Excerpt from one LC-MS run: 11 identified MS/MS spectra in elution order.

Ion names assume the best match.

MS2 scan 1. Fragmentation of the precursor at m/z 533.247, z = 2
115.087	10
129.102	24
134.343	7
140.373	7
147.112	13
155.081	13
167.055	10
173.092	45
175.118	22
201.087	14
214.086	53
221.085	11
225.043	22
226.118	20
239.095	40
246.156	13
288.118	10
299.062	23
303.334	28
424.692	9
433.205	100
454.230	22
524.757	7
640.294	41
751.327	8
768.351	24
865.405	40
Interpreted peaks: 147.112 y1 +K | 454.230 y4 +GSY | 640.294 y6 +AD | 768.351 y7 +Q | 865.405 y8 +P | 433.205 y8²⁺ | 201.087 b2 +AE | 129.102 y1-H2O | 751.327 y7-NH3 | 424.692 y8-NH3²⁺ | 173.092 a2 | 226.118 internal PQ
Likeliest peptide: AEPQADGSYK
Probability: 99%
Competing matches: none close

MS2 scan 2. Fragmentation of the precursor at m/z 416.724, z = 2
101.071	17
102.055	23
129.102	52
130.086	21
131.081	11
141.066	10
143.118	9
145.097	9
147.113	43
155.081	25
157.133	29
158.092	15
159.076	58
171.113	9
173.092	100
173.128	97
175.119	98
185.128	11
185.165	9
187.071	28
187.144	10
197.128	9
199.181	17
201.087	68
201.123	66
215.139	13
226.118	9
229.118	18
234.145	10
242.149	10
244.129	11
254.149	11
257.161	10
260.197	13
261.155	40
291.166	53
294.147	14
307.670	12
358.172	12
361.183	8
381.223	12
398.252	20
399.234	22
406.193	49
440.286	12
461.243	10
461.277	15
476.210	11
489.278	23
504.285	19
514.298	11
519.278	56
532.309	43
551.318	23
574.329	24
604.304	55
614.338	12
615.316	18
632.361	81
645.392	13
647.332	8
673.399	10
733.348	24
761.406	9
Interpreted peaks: 147.113 y1 +K | 234.145 y2 +S | 291.166 y3 +G | 406.193 y4 +D | 519.278 y5 +I | 632.361 y6 +I | 761.406 y7 +E | 201.087 b2 +AE | 129.102 y1-H2O | 130.086 y1-NH3 | 173.092 a2 | 102.055 Imm-E
Likeliest peptide: AEIIDGSK
Probability: 99%
Competing matches: none close

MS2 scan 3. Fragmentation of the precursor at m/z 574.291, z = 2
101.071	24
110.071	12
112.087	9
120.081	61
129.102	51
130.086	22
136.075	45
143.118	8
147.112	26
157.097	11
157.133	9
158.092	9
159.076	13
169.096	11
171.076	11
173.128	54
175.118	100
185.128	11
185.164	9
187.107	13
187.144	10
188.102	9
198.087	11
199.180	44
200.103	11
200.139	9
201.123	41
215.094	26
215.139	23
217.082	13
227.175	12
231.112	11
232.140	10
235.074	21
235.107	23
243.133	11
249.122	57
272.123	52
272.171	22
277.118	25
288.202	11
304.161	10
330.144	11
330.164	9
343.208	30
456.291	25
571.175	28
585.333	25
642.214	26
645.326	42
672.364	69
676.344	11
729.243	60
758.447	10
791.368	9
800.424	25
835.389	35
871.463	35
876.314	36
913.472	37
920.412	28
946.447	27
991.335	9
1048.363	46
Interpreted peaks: 175.118 y1 +R | 272.171 y2 +P | 343.208 y3 +A | 456.291 y4 +I | 585.333 y5 +E | 672.364 y6 +S | 800.424 y7 +Q | 871.463 y8 +A | 277.118 b2 +EF | 158.092 y1-NH3 | 330.144 b3-H2O | 249.122 a2 | 330.164 internal SEI | 101.071 Imm-Q | 112.087 Imm-R-NH3 | 120.081 Imm-F
Likeliest peptide: EFAQSEIAPR
Probability: 99%
Competing matches: none close

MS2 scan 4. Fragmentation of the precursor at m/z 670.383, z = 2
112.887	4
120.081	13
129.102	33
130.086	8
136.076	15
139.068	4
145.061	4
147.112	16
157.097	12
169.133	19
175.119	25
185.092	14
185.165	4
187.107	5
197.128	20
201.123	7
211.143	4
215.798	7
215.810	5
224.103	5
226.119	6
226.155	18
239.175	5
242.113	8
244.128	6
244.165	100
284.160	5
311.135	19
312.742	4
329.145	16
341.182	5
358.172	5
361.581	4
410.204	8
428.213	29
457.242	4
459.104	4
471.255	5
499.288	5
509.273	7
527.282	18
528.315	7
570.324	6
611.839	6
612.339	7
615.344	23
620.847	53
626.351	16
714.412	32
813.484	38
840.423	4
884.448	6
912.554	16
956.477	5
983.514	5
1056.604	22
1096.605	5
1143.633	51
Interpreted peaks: 147.112 y1 +K | 244.165 y2 +P | 528.315 y5 +GNI | 615.344 y6 +S | 714.412 y7 +V | 813.484 y8 +V | 912.554 y9 +V | 1056.604 y11 +GS | 1143.633 y12 +S | 620.847 y13²⁺ +P | 197.128 b2 +VP | 284.160 b3 +S | 341.182 b4 +G | 428.213 b5 +S | 527.282 b6 +V | 626.351 b7 +V | 983.514 b11 | 1096.605 b12 +I | 129.102 y1-H2O | 130.086 y1-NH3 | 226.155 y2-H2O | 611.839 y13-H2O²⁺ | 612.339 y13-NH3²⁺ | 410.204 b5-H2O | 509.273 b6-H2O | 169.133 a2 | 499.288 a6 | 145.061 internal SG | 157.097 internal PS-CO | 185.092 internal PS | 187.107 internal SV | 211.143 internal IP | 224.103 internal PSG-H2O | 226.119 internal GSV-H2O | 242.113 internal PSG | 244.128 internal GSV | 329.145 internal PSGS | 358.172 internal VSGN
Likeliest peptide: VPSGSVVVSGNIPK
Probability: 99%
Competing matches: none close

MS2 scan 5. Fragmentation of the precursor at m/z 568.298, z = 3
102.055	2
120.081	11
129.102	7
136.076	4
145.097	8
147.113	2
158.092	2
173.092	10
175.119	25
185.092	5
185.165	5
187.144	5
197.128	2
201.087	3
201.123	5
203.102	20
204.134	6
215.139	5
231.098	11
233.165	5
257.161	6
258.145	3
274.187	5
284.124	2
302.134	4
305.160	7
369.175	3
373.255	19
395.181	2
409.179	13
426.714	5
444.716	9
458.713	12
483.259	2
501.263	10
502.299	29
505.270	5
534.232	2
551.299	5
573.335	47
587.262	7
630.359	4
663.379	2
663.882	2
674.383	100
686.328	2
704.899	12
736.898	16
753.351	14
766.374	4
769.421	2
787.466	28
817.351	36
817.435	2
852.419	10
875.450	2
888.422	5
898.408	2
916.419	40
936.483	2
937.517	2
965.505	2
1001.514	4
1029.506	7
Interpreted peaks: 175.119 y1 +R | 274.187 y2 +V | 373.255 y3 +V | 502.299 y4 +E | 573.335 y5 +A | 674.383 y6 +T | 787.466 y7 +I | 663.379 y12²⁺ | 736.898 y13²⁺ +M(ox) | 231.098 b2 +TE | 534.232 b4 +M(ox)R | 817.351 b7 +PGE | 409.179 b7²⁺ | 916.419 b8 +V | 458.713 b8²⁺ | 1029.506 b9 +I | 158.092 y1-NH3 | 257.161 y2-NH3 | 704.899 y13-CH4SO²⁺ | 753.351 b7-CH4SO | 852.419 b8-CH4SO | 898.408 b8-H2O | 965.505 b9-CH4SO | 203.102 a2 | 888.422 a8 | 1001.514 a9 | 145.097 internal TA-CO | 173.092 internal TA | 187.144 internal IT-CO | 197.128 internal IT-H2O | 201.087 internal AE | 215.139 internal IT | 284.124 internal PGE | 302.134 internal TAE | 102.055 Imm-E | 663.882 y12²⁺ iso1
Likeliest peptide: TEM(ox)RPGEVITAEVVR
Probability: 99%
Competing matches: none close

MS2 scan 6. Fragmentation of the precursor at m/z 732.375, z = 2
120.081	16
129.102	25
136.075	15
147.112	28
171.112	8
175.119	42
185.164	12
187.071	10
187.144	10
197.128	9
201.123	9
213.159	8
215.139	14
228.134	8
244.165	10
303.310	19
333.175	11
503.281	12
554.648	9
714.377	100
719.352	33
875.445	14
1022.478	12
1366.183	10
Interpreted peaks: 147.112 y1 +K | 333.175 y3 +AD | 503.281 y5 +AV | 719.352 y7 +SE | 875.445 y9 +GV | 1022.478 y10 +M(ox) | 215.139 b2 +IT | 129.102 y1-H2O | 197.128 b2-H2O | 187.144 a2
Likeliest peptide: ITLNM(ox)GVSEAVADK
Probability: 99%
Competing matches: none close

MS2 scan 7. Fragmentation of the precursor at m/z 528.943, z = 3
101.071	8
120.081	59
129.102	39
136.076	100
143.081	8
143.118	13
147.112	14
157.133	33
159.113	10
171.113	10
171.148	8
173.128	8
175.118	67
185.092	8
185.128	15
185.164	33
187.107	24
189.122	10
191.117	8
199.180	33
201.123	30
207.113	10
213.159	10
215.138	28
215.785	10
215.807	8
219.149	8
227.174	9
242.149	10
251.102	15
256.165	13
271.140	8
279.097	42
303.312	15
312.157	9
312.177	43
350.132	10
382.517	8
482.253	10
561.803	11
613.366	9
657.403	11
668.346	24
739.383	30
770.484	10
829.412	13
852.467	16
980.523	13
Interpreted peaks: 175.118 y1 +R | 312.177 y2 +H | 668.346 y5 +LQD | 739.383 y6 +A | 852.467 y7 +L | 980.523 y8 +Q | 561.803 y10²⁺ +AA | 279.097 b2 +YD | 350.132 b3 +A | 482.253 y8-NH3²⁺ | 829.412 b8-NH3 | 251.102 a2 | 143.081 internal AA | 157.133 internal AI-CO | 185.128 internal AI | 242.149 internal QL | 256.165 internal AIA | 271.140 internal AAQ | 101.071 Imm-Q | 136.076 Imm-Y
Likeliest peptide: YDAIAAQLALQDHR
Probability: 99%
Competing matches: none close

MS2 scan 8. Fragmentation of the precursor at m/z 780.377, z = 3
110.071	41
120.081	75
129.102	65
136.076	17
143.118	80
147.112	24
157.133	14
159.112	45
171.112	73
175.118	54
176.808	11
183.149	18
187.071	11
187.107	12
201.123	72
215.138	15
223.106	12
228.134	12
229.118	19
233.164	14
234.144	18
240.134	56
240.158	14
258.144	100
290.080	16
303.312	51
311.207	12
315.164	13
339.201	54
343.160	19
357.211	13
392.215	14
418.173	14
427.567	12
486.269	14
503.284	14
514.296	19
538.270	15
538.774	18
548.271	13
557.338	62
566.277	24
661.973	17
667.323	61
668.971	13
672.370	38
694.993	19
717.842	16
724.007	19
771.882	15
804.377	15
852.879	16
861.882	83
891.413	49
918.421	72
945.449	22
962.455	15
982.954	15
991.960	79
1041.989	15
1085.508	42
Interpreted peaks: 147.112 y1 +K | 234.144 y2 +S | 392.215 y4 +AS | 566.277 y6 +SS | 667.323 y7 +T | 804.377 y8 +H | 891.413 y9 +S | 962.455 y10 +A | 538.270 y11²⁺ +L | 861.882 y16²⁺ | 918.421 y17²⁺ +L | 991.960 y18²⁺ +F | 171.112 b2 +GL | 258.144 b3 +S | 357.211 b4 +V | 129.102 y1-H2O | 548.271 y6-H2O | 852.879 y16-H2O²⁺ | 982.954 y18-H2O²⁺ | 240.134 b3-H2O | 339.201 b4-H2O | 486.269 b5-H2O | 143.118 a2 | 159.112 internal SV-CO | 187.107 internal SV | 201.123 internal LS | 229.118 internal DL | 290.080 internal C(cam)E | 418.173 internal C(cam)EK | 110.071 Imm-H | 120.081 Imm-F | 538.774 y11²⁺ iso1
Likeliest peptide: GLSVFLC(cam)EKDDLASHTSSASSK
Probability: 99%
Competing matches: none close

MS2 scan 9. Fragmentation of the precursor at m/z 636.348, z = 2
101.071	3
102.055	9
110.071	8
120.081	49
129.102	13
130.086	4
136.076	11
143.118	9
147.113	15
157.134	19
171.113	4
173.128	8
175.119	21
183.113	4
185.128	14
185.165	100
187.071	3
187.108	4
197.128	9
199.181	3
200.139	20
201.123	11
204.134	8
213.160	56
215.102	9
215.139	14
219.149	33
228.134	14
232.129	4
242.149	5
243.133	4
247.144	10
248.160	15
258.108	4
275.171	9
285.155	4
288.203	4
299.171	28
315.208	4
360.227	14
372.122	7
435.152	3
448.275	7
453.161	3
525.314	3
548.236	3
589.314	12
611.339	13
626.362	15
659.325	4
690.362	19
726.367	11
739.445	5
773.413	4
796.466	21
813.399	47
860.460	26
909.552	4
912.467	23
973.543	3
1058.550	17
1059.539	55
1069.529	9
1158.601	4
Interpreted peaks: 147.113 y1 +K | 248.160 y2 +T | 448.275 y4 +SI | 611.339 y5 +Y | 726.367 y6 +D | 813.399 y7 +S | 912.467 y8 +V | 1059.539 y9 +F | 1158.601 y10 +V | 213.160 b2 +LV | 360.227 b3 +F | 129.102 y1-H2O | 130.086 y1-NH3 | 185.165 a2 | 173.128 internal SI-CO | 183.113 internal SI-H2O | 187.108 internal VS | 197.128 internal IT-H2O | 201.123 internal SI | 215.139 internal IT | 219.149 internal VF-CO | 247.144 internal VF | 453.161 internal SDYS | 120.081 Imm-F | 136.076 Imm-Y
Likeliest peptide: LVFVSDYSITK
Probability: 99%
Competing matches: none close

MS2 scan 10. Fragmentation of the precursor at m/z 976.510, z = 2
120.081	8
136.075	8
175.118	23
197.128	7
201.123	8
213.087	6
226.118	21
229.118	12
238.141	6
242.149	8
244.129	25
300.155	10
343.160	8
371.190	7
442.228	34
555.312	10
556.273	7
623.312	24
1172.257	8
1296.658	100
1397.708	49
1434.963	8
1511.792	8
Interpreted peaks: 175.118 y1 +R | 623.312 y5 | 1296.658 y12 | 1397.708 y13 +T | 242.149 b3 +AAV | 371.190 b4 +E | 442.228 b5 +A | 555.312 b6 +I | 201.123 internal VE-CO | 226.118 internal PGA | 229.118 internal VE | 300.155 internal AVE | 136.075 Imm-Y
Likeliest peptide: AAVEAITPGAYATLPYTSR
Probability: 90%
Competing matches: none close

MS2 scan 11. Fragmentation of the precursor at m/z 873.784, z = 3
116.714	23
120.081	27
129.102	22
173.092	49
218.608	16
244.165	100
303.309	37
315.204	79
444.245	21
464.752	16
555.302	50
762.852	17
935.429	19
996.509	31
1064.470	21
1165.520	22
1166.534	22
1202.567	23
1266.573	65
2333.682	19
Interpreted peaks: 244.165 y2 +PK | 315.204 y3 +A | 444.245 y4 +E | 935.429 y8 | 1064.470 y9 +E | 1165.520 y10 +T | 1266.573 y11 +T | 173.092 b2 +TA | 129.102 y1-H2O | 1202.567 y11-CH4SO | 996.509 b11-H2O
Likeliest peptide: TALQNAASVASLLLTTEC(cam)M(ox)IAEAPK
Probability: 90%
Competing matches: none close

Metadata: Enzyme: trypsin. MS instrument: Q Exactive HF.